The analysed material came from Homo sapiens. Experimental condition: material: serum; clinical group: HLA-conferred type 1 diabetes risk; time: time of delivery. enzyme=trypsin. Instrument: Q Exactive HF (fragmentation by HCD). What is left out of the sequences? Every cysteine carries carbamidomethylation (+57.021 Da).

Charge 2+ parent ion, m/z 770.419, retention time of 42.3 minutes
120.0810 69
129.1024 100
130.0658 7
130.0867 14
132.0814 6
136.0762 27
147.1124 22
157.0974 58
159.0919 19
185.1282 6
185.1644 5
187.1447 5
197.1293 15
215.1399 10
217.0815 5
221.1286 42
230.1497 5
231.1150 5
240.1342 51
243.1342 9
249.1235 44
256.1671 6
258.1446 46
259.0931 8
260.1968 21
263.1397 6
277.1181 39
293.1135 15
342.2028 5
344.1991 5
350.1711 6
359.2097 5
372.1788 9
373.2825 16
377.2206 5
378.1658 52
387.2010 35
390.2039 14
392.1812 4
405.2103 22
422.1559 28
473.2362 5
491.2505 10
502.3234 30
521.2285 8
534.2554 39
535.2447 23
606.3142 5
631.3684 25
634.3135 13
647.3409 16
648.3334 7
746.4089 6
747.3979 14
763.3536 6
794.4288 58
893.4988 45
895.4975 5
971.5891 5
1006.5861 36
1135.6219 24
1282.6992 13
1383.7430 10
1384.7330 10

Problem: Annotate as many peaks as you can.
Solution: {"y1 +K": 147.11, "y2 +L": 260.20, "y3 +L": 373.28, "y4 +E": 502.32, "y5 +E": 631.37, "y6 +Y": 794.43, "y7 +V": 893.50, "y8 +L": 1006.59, "y9 +E": 1135.62, "y10 +F": 1282.70, "y11 +T": 1383.74, "b1 +[Carbamyl]-I": 157.10, "b2 +T": 258.14, "b3 +F": 405.21, "b4 +E": 534.26, "b5 +L": 647.34, "b6 +V": 746.41, "y1-NH3": 130.09, "b2-H2O": 240.13, "b3-H2O": 387.20, "a1": 129.10, "a2": 230.15, "a3": 377.22, "int. EL-CO": 215.14, "int. TF-CO": 221.13, "int. TF-H2O": 231.12, "int. EL": 243.13, "int. TF": 249.12, "int. EE": 259.09, "int. VY": 263.14, "int. FE": 277.12, "int. YE": 293.11, "int. ELV": 342.20, "int. EEL": 372.18, "int. TFE": 378.17, "int. FEL": 390.20, "int. VYE": 392.18, "int. YEE": 422.16, "int. TFEL": 491.25, "int. VYEE": 521.23, "imm. F": 120.08, "imm. Y": 136.08}

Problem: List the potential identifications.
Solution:
1. [Carbamyl]-ITFELVYEELLK, 90%

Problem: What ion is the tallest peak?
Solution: Ion: a1. m/z: 129.1024. Corresponds to the first residue (I), charge 1+, minus CO.

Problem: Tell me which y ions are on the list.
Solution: y1, y2, y3, y4, y5, y6, y7, y8, y9, y10 and y11.